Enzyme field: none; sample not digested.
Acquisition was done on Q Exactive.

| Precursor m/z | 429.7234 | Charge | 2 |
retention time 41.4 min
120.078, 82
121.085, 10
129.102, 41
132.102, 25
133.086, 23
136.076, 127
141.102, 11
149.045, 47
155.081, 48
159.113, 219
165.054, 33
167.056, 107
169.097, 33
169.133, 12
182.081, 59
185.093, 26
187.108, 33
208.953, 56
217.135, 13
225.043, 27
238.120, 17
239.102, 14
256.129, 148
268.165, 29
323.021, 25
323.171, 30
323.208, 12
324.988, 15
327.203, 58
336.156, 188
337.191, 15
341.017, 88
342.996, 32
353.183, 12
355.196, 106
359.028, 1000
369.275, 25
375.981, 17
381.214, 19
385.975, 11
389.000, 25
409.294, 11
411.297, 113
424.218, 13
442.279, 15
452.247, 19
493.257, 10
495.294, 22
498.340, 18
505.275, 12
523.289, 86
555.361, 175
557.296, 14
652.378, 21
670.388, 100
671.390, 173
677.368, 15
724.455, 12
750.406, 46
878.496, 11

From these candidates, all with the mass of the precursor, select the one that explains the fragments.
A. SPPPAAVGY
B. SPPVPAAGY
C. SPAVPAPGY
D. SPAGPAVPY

SPAVPAPGY, candidate C. Matches among the b and y ions: 4 for A, 5 for B, 9 for C and 4 for D.

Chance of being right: 99%
Fragment assignments:
y1	182.081
y2	239.102
y3	336.156
b2	185.093
b3	256.129
b4	355.196
b5	452.247
b6	523.289
b8	677.368
b3-H2O	238.120
b4-H2O	337.191
b6-H2O	505.275
a4	327.203
a6	495.294
int PAV	268.165
int PAPG	323.171
Imm-Y	136.076